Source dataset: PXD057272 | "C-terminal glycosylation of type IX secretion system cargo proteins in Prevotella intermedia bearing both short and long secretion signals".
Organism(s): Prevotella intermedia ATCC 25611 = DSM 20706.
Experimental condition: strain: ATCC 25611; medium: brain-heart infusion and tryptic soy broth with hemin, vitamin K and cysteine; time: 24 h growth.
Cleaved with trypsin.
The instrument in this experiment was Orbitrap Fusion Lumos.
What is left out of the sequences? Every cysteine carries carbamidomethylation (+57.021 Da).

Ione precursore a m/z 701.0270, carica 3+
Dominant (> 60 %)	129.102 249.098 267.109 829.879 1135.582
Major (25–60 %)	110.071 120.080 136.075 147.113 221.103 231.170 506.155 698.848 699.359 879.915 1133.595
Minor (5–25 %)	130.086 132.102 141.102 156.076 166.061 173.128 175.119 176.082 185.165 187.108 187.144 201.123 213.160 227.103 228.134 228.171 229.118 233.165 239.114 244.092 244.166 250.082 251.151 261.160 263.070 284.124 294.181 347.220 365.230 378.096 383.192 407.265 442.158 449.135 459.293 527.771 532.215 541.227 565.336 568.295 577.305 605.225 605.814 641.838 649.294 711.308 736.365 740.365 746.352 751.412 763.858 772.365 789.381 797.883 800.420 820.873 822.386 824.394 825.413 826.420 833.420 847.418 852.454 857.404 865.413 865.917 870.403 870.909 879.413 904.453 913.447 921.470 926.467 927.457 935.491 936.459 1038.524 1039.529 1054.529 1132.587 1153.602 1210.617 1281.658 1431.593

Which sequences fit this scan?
{"VKHPSEFTQVGADM[Oxidation]DVIVL": 0.99}

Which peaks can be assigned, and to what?
immonium H = 110.071 | immonium F = 120.080 | y1 = 132.102 | y2-H2O = 213.160 | internal VGA = 228.134 | b2 = 228.171 | y2 = 231.170 | internal GAD = 244.092 | b3-H2O = 347.220 | b3 = 365.230 | internal DM[Oxidation]D = 378.096 | internal ADM[Oxidation]D = 449.135 | b9++ = 527.771 | b10-H2O++ = 568.295 | b10++ = 577.305 | b11++ = 605.814 | b13++ = 698.848 | b14-NH3++ = 763.858 | b14++ = 772.365 | b15-H2O++ = 820.873 | b15++ = 829.879 | b16-H2O++ = 870.403 | b16-H2O++ isotope = 870.909 | b16++ = 879.413 | b16++ isotope = 879.915 | b8 = 926.467 | b9 = 1054.529 | b10-H2O = 1135.582 | b10 = 1153.602 | b11 = 1210.617 | b12 = 1281.658

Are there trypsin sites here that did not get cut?
The sequence shows 1: after K2.

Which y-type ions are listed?
y1 and y2.

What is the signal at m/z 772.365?
That peak, m/z 772.365, is b14++: the first 14 residues (VKHPSEFTQVGADM), charge 2+.